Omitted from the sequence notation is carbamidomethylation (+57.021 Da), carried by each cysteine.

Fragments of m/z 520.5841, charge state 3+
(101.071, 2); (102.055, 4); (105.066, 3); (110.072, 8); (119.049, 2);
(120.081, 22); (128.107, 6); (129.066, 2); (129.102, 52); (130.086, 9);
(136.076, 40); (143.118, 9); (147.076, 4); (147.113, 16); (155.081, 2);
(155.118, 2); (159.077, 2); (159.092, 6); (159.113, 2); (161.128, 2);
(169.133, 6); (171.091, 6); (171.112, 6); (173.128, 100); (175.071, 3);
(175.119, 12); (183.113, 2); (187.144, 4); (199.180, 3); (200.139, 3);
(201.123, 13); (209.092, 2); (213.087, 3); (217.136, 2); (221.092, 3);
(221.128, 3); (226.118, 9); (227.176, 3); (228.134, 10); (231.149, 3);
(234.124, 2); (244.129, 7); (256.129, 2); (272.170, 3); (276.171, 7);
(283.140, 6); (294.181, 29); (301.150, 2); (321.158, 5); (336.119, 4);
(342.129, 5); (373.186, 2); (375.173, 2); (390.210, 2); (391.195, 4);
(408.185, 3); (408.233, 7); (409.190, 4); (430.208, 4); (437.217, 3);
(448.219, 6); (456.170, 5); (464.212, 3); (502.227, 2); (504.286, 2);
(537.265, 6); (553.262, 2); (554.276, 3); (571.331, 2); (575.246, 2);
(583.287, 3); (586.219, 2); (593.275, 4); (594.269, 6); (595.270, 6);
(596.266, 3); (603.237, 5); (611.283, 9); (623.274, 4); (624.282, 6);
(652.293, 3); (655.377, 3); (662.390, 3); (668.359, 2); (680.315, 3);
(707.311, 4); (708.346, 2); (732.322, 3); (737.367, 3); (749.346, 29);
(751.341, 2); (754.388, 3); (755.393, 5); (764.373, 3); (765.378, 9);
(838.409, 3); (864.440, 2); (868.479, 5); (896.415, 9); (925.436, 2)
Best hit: SIYGDKFPDENFK
Match probability: 99%
Modified residues: none | Formula: C72H102N16O23 | Calculated mass: 1558.7304 Da | Matched intensity: 59% | Bond coverage: 7 of 12 | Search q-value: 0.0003 | Protein: Peptidyl-prolyl cis-trans isomerase B (cpr2, Q7S7Z6) | Taxon: Neurospora crassa | Neutral mass: 1558.730 Da | Residues the ladder does not order: S1-I2, Y3-K6, E10-N11
Annotation:
m/z 173.13: a2
m/z 129.10: y1-H2O
m/z 136.08: Y immonium
m/z 749.35: y6
m/z 294.18: y2
m/z 120.08: F immonium
m/z 147.11: y1
m/z 201.12: b2
m/z 130.09: y1-NH3
m/z 896.42: y7
m/z 244.13: internal DK
m/z 276.17: y2-H2O
m/z 448.22: internal GDKF
m/z 537.27: y4
m/z 456.17: internal PDEN
m/z 603.24: internal PDENF
m/z 342.13: internal PDE
m/z 391.20: y3-NH3
m/z 336.12: internal YGD
m/z 102.06: E immonium
m/z 213.09: internal PD
m/z 732.32: y6-NH3
m/z 221.09: internal YG
m/z 652.29: y5
m/z 464.21: internal YGDK
m/z 680.32: y11^2+
m/z 390.21: y3-H2O
m/z 301.15: internal GDK
m/z 183.11: b2-H2O
m/z 375.17: y6^2+

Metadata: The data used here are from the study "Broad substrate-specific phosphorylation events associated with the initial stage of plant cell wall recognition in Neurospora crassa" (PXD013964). Organism: Neurospora crassa. Sample details: strain: FGSC 2489; genotype: wild type; medium: Vogel's salts, pre-grown on 2% sucrose; treatment: glucomannodextrins; dose: 2 mM; time: 2 minute. Enzymatic digestion was performed using trypsin. Instrument of acquisition: Q Exactive.